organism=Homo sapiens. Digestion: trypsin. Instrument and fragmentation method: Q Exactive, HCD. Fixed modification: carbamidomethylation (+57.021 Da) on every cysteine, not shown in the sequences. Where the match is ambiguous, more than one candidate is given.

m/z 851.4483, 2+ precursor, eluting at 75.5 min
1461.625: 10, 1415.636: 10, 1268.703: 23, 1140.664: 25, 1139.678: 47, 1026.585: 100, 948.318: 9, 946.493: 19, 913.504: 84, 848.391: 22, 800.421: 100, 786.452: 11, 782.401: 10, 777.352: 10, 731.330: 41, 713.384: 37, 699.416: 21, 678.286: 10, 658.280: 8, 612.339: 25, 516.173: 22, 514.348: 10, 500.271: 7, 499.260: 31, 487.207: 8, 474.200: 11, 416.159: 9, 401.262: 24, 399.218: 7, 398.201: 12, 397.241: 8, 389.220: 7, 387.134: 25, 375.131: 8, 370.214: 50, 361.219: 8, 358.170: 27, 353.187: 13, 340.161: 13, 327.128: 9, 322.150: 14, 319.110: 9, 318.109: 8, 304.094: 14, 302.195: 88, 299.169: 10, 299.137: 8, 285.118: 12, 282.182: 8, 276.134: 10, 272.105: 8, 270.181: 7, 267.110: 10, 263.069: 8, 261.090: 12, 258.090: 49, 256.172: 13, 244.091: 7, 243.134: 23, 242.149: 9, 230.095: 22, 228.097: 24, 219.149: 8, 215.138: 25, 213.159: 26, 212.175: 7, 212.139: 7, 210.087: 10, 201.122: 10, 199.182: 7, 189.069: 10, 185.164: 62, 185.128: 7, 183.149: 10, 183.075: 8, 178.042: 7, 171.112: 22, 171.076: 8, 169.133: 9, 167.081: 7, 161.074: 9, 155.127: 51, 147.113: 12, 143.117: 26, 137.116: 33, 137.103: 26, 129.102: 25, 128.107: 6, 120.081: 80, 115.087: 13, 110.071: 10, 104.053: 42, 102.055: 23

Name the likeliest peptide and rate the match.
GSTGMEILLSTLENTK(+8) (prob. 99%)

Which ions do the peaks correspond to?
155.127: y1, 256.172: y2, 370.214: y3, 499.260: y4, 612.339: y5, 713.384: y6, 800.421: y7, 913.504: y8, 1026.585: y9, 1139.678: y10, 1268.703: y11, 137.116: y1-H2O, 353.187: y3-NH3, 782.401: y7-H2O, 228.097: b3-H2O, 285.118: b4-H2O, 416.159: b5-H2O, 658.280: b7-H2O, 318.109: internal-GME, 102.055: imm(E), 104.053: imm(M)

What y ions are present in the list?
y1, y2, y3, y4, y5, y6, y7, y8, y9, y10 and y11.